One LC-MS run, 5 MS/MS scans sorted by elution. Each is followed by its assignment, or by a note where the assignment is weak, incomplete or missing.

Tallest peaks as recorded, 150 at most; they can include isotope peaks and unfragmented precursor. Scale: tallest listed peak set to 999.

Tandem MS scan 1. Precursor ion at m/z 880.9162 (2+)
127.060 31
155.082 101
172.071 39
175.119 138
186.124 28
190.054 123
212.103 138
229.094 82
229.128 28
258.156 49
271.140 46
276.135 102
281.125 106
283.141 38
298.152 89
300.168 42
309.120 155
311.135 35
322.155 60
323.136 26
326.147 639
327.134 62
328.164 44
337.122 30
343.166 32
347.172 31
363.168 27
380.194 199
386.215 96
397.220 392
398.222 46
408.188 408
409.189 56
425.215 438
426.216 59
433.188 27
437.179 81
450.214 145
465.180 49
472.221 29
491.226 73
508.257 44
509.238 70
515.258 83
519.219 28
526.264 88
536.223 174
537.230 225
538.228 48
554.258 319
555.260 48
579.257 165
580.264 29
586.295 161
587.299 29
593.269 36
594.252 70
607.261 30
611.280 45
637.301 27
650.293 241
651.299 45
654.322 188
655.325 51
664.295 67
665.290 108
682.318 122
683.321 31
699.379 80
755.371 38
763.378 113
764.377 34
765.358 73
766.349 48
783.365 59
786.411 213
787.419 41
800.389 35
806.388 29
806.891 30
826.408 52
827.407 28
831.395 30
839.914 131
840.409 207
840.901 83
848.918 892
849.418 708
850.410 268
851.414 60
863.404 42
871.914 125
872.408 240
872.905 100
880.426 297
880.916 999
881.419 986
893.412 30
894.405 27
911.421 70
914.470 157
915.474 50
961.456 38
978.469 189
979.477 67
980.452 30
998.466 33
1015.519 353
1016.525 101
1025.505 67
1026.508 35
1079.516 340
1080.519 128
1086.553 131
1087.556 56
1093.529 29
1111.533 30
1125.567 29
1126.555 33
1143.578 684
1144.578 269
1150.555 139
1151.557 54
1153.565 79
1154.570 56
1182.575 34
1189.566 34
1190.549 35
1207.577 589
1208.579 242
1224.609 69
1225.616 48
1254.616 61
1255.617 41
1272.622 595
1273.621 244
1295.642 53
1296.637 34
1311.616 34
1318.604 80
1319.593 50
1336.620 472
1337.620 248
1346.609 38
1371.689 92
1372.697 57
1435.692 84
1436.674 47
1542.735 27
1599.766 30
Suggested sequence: PGGNVEGATQSLAEQM[Oxidation]R (very high)
Elemental formula: C70H117N23O28S | Precursor error: +1.1 ppm | Measured neutral mass: 1759.818 Da | Residues the ladder does not order: P1-G2
Interpreted peaks:
mz,ion
175.119,y1+
322.155,y2+
450.214,y3+
579.257,y4+
650.293,y5+
763.378,y6+
850.410,y7+
978.469,y8+
1079.516,y9+
1150.555,y10+
1207.577,y11+
1336.620,y12+
1435.692,y13+
155.082,b2+
212.103,b3+
326.147,b4+
425.215,b5+
554.258,b6+
611.280,b7+
682.318,b8+
783.365,b9+
911.421,b10+
1111.533,b12+
1182.575,b13+
1311.616,b14+
258.156,y2-CH4SO+
386.215,y3-CH4SO+
433.188,y3-NH3+
515.258,y4-CH4SO+
586.295,y5-CH4SO+
699.379,y6-CH4SO+
786.411,y7-CH4SO+
914.470,y8-CH4SO+
1015.519,y9-CH4SO+
1086.553,y10-CH4SO+
1143.578,y11-CH4SO+
1189.566,y11-H2O+
1190.549,y11-NH3+
1272.622,y12-CH4SO+
1318.604,y12-H2O+
1371.689,y13-CH4SO+
1599.766,y16-CH4SO+
309.120,b4-NH3+
408.188,b5-NH3+
537.230,b6-NH3+
593.269,b7-H2O+
594.252,b7-NH3+
665.290,b8-NH3+
765.358,b9-H2O+
893.412,b10-H2O+
894.405,b10-NH3+
980.452,b11-H2O+
1093.529,b12-H2O+
298.152,a4+
397.220,a5+
526.264,a6+
654.322,a8+
755.371,a9+
848.918,precursor-CH4SO++
871.914,precursor-H2O++
872.408,precursor-NH3++
880.916,precursor++
172.071,internal GN
229.094,internal GGN
271.140,internal GNV
328.164,internal GGNV
398.222,a5+ iso1
409.189,b5-NH3+ iso1
426.216,b5+ iso1
555.260,b6+ iso1
580.264,y4+ iso1
587.299,y5-CH4SO+ iso1
651.299,y5+ iso1
655.325,a8+ iso1
683.321,b8+ iso1
764.377,y6+ iso1
787.419,y7-CH4SO+ iso1
849.418,precursor-CH4SO++ iso1
851.414,y7+ iso1
872.905,precursor-NH3++ iso1
881.419,precursor++ iso1
915.474,y8-CH4SO+ iso1
979.477,y8+ iso1
1016.525,y9-CH4SO+ iso1
1080.519,y9+ iso1
1087.556,y10-CH4SO+ iso1
1144.578,y11-CH4SO+ iso1
1151.557,y10+ iso1
1208.579,y11+ iso1
1273.621,y12-CH4SO+ iso1
1337.620,y12+ iso1
1372.697,y13-CH4SO+ iso1

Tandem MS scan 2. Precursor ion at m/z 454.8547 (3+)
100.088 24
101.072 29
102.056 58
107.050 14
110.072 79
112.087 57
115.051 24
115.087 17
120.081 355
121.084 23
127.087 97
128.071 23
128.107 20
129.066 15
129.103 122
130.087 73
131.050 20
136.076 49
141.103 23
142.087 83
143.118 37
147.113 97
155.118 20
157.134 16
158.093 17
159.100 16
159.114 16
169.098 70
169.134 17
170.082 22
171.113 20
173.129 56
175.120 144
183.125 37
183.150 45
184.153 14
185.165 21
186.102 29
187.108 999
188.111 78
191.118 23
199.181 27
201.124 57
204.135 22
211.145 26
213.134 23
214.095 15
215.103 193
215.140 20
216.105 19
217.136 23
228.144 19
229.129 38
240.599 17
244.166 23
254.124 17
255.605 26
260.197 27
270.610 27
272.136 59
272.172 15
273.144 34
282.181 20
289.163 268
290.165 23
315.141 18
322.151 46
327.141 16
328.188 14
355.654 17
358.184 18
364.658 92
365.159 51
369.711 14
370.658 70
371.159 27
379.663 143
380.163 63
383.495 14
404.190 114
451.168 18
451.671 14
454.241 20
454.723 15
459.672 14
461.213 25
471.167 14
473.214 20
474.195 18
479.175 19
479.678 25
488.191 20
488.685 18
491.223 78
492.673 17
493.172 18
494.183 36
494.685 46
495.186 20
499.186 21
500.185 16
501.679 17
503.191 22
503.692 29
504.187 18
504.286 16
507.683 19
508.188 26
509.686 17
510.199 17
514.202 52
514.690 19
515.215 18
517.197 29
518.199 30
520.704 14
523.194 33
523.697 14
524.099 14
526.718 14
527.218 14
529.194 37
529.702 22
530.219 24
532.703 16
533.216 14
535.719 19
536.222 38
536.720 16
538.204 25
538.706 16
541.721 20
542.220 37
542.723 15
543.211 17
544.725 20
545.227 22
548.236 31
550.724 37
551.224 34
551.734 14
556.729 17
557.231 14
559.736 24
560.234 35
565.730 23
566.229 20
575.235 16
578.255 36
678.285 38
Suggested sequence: unassigned
Measured neutral mass: 1361.542 Da

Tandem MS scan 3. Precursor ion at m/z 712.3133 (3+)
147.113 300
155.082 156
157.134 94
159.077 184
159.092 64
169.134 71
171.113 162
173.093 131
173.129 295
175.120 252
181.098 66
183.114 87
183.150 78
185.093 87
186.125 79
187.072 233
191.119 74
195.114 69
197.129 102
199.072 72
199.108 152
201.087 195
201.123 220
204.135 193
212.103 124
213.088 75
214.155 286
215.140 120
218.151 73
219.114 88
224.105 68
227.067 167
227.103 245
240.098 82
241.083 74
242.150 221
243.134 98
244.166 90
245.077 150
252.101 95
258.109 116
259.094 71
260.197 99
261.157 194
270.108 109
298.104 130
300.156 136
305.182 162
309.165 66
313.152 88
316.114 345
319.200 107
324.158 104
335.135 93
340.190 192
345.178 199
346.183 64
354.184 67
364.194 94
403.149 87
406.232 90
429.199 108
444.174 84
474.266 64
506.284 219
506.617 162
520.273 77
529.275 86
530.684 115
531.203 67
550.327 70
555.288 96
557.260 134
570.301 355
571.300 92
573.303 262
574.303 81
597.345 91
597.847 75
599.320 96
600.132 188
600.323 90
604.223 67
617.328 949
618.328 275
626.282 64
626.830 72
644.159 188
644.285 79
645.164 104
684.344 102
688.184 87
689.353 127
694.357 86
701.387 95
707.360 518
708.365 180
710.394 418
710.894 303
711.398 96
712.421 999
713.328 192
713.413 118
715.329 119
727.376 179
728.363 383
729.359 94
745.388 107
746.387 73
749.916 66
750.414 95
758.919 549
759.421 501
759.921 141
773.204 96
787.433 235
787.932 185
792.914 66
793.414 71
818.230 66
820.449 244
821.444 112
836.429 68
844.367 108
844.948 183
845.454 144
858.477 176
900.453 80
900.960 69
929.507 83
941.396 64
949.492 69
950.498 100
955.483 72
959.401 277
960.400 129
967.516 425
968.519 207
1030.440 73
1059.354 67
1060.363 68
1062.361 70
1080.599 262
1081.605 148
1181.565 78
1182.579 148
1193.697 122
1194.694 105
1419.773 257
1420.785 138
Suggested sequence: VTTM[Oxidation]DAELEFAIQPNTTGK and an iron(III) ion in place of three protons (+52.911 Da), position not fixed by the fragments (high)
Measured neutral mass: 2133.918 Da
Interpreted peaks:
mz,ion
147.113,y1+
204.135,y2+
305.182,y3+
406.232,y4+
520.273,y5+
617.328,y6+
309.165,y6++
745.388,y7+
858.477,y8+
929.507,y9+
201.123,b2+
688.184,b6+
1059.354,b9+
186.125,y2-H2O+
599.320,y6-H2O+
727.376,y7-H2O+
728.363,y7-NH3+
364.194,y7-H2O++
959.401,y17-NH3++
183.114,b2-H2O+
173.129,a2+
313.152,internal PNT
618.328,y6+ iso1
746.387,y7+ iso1
1060.363,b9+ iso1

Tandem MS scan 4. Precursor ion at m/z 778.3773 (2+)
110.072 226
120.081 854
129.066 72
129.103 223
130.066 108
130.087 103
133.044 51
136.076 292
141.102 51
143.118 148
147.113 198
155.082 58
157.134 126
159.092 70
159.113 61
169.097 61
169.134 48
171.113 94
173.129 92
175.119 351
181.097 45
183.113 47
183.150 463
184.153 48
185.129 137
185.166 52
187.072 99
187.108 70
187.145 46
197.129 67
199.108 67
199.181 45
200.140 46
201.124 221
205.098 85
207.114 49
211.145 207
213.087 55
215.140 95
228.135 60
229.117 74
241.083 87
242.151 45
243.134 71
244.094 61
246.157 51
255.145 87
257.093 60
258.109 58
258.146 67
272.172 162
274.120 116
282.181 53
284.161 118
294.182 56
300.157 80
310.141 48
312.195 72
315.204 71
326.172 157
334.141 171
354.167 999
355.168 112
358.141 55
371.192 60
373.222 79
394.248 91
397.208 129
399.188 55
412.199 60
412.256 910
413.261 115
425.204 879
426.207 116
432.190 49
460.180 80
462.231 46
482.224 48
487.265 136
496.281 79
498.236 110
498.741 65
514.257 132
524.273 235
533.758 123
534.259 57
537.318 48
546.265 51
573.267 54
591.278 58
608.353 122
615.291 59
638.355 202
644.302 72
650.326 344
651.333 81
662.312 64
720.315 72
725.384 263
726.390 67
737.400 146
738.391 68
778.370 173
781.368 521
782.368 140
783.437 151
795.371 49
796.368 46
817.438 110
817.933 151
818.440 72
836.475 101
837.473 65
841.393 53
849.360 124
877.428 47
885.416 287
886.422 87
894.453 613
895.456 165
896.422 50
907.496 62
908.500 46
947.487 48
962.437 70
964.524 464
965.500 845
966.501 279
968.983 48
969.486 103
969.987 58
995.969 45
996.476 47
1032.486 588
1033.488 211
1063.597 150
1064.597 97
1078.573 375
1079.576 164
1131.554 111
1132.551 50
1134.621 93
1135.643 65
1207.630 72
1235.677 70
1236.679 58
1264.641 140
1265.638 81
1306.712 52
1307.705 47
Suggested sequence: no reliable match
Measured neutral mass: 1554.740 Da

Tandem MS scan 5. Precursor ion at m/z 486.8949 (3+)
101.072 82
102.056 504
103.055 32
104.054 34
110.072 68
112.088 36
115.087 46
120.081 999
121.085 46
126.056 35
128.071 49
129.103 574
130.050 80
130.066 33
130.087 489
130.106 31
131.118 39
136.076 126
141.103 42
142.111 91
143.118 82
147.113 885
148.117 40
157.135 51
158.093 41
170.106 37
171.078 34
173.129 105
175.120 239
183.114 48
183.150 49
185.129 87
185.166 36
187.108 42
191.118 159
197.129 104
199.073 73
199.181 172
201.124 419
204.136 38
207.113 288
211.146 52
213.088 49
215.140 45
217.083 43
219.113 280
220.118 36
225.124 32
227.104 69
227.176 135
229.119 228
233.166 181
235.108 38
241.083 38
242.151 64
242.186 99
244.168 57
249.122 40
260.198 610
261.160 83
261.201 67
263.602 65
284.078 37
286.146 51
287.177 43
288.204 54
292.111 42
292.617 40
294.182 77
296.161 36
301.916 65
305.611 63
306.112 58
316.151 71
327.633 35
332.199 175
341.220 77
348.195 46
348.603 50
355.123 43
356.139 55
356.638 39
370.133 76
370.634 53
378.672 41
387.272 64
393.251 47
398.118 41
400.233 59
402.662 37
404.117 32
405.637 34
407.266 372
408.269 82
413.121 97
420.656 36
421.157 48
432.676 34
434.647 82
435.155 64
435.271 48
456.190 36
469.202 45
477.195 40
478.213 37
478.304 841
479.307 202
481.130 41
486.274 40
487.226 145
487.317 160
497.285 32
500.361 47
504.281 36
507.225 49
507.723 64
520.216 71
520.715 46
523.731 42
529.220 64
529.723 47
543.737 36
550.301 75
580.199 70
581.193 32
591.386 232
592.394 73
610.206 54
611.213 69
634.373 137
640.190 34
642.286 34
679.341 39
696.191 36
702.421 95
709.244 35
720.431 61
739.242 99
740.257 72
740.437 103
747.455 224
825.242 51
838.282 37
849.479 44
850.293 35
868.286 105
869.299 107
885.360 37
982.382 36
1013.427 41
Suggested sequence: unknown
Measured neutral mass: 1457.663 Da

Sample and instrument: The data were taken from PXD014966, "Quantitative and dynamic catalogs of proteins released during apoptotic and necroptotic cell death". The sample was prepared from Homo sapiens. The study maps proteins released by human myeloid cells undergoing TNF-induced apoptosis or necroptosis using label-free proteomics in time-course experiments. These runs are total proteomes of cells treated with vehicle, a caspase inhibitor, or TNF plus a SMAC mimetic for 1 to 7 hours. Urea denaturation and sonication, DTT reduction, iodoacetamide alkylation, LysC/trypsin overnight digestion, C18 StageTip cleanup; label-free LC-MS/MS on Orbitrap instruments. Recorded for this sample: time: 7 h; method: label-free. Digestion of the proteins employed trypsin. MS/MS fragmentation: HCD.